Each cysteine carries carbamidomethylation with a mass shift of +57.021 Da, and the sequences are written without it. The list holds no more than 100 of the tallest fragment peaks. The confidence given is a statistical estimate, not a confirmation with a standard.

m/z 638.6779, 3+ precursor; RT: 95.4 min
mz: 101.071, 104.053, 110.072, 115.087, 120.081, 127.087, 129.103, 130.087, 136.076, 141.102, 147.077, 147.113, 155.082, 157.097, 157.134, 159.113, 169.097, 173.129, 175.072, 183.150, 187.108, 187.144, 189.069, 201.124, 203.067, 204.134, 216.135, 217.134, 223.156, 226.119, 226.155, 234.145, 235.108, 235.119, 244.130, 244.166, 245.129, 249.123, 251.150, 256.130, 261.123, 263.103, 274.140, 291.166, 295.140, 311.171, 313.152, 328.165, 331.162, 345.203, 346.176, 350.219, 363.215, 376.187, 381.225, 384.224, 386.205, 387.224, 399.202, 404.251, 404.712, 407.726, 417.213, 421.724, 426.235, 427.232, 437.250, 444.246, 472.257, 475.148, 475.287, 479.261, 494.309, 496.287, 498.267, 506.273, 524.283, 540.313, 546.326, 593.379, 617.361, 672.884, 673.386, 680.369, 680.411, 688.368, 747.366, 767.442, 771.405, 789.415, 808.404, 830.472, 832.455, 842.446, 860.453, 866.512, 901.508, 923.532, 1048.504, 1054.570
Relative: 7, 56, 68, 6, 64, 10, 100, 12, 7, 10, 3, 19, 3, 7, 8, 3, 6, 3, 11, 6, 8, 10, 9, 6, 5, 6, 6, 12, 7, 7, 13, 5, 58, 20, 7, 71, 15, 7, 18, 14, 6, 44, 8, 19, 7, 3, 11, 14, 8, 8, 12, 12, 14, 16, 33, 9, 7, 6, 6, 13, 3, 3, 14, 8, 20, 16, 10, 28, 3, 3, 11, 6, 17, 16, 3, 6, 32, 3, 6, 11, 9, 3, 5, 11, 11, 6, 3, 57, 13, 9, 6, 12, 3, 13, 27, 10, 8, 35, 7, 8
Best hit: DSKLPFTAMGVSSVIHPK
Match probability: 99%
Modifications: none
Chemical formula: C86H140N22O25S
Monoisotopic mass: 1913.0081 Da
Error: +2.0 ppm
Intensity explained: 69%
Bonds covered: 15 of 17
Ions assigned: 147.11 = y1; 244.17 = y2; 381.23 = y3; 494.31 = y4; 593.38 = y5; 680.41 = y6; 767.44 = y7; 384.22 = y7++; 866.51 = y8; 923.53 = y9; 1054.57 = y10; 203.07 = b2; 331.16 = b3; 444.25 = b4; 688.37 = b6; 789.42 = b7; 860.45 = b8; 129.10 = y1-H2O; 130.09 = y1-NH3; 226.16 = y2-H2O; 363.22 = y3-H2O; 313.15 = b3-H2O; 426.24 = b4-H2O; 771.41 = b7-H2O; 386.21 = b7-H2O++; 842.45 = b8-H2O; 421.72 = b8-H2O++; 175.07 = a2; 832.46 = a8; 157.10 = GV internal; 159.11 = VS-CO internal; 169.10 = VS-H2O internal; 187.11 = VS internal; 189.07 = MG internal; 216.14 = SK internal; 217.13 = PF-CO internal; 223.16 = IH-CO internal; 226.12 = GVS-H2O internal; 235.12 = HP internal; 244.13 = GVS internal; 245.13 = PF internal; 249.12 = FT internal; 251.15 = IH internal; 256.13 = VSS-H2O internal; 274.14 = VSS internal; 328.17 = PFT-H2O internal; 346.18 = PFT internal; 350.22 = VIH internal; 387.22 = SSVI internal; 417.21 = PFTA internal; 437.25 = SVIH internal; 104.05 = imm. M; 110.07 = imm. H; 120.08 = imm. F

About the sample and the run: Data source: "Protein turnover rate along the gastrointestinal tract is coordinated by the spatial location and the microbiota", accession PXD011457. The sample is from Mus musculus. Proteolysis: trypsin. Fragmentation method: HCD.